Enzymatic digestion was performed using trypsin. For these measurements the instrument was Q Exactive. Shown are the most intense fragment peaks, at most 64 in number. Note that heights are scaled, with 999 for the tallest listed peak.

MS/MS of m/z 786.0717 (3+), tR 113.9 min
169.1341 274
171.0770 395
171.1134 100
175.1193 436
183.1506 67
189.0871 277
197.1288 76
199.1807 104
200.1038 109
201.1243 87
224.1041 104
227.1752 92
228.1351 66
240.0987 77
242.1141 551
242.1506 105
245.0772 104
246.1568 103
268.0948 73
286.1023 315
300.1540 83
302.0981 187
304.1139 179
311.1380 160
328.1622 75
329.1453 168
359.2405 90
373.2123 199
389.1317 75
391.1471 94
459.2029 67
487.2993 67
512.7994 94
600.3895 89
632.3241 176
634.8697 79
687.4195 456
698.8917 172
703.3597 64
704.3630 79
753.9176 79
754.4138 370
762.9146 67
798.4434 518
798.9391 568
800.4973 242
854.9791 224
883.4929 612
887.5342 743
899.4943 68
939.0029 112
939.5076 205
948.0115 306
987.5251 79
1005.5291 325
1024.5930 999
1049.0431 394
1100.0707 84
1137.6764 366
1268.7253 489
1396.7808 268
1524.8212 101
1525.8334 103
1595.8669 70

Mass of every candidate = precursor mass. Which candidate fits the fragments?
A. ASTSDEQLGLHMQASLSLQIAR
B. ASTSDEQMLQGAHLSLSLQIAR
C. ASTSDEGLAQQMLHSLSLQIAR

Which one? C, ASTSDEGLAQQMLHSLSLQIAR.

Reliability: high
Peak labels:
- y9, 1024.5930
- y8, 887.5342
- y16(2+), 883.4929
- y14(2+) M+1, 798.9391
- b3-H2O, 242.1141
- y14(2+), 798.4434
- y11, 1268.7253
- y6, 687.4195
- y1, 175.1193
- ST-H2O internal, 171.0770
- y19(2+), 1049.0431
- y13-NH3(2+), 754.4138
- y10, 1137.6764
- y18(2+), 1005.5291
- TSD-H2O internal, 286.1023
- y17(2+), 948.0115
- ST internal, 189.0871
- y12, 1396.7808
- y7, 800.4973
- y15(2+), 854.9791
- y17-NH3(2+), 939.5076
- DEG internal, 302.0981
- TSD internal, 304.1139
- y12(2+), 698.8917
- b4-H2O, 329.1453
- y17-H2O(2+), 939.0029
- AQ internal, 200.1038
- LQ internal, 242.1506
- DE internal, 245.0772
- y2, 246.1568
- y13 M+1, 1525.8334
- y13, 1524.8212
- GL internal, 171.1134
- STSD internal, 391.1471
- y9(2+), 512.7994
- y3, 359.2405
- y5, 600.3895
- SL internal, 201.1243
- EGL internal, 300.1540
- y11(2+), 634.8697
- y13-H2O(2+), 753.9176
- AQQ internal, 328.1622
- SDEG internal, 389.1317
- y14, 1595.8669
- AQQM internal, 459.2029
- y13(2+), 762.9146
- y4, 487.2993